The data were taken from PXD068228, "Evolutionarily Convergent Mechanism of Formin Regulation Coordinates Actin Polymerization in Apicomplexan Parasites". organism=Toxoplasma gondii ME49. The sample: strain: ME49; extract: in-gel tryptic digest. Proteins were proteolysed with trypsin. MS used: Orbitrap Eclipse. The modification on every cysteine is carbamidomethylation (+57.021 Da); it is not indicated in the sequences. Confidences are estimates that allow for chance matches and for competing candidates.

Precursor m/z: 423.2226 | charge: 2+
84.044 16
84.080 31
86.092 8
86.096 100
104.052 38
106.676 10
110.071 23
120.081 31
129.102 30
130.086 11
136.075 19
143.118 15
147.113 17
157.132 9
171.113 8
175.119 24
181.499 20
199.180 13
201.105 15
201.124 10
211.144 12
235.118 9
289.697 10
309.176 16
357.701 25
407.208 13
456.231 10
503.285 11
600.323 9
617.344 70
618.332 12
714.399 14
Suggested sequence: MPPLMTR [strong]
PTMs: none
Backbone bonds with an ion: 4 of 6
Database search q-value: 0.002
Protein: Endonuclease/exonuclease/phosphatase family protein (TGME49_249030, A0A125YSS0)
Taxon: Toxoplasma gondii
Precursor neutral mass: 844.431 Da
Peak identities:
* 86.096 = Imm-L/I
* 104.052 = Imm-M
* 175.119 = y1
* 201.105 = a2
* 211.144 = internal PL
* 309.176 = y5^2
* 357.701 = y6^2
* 407.208 = y3
* 600.323 = y5-NH3
* 617.344 = y5
* 714.399 = y6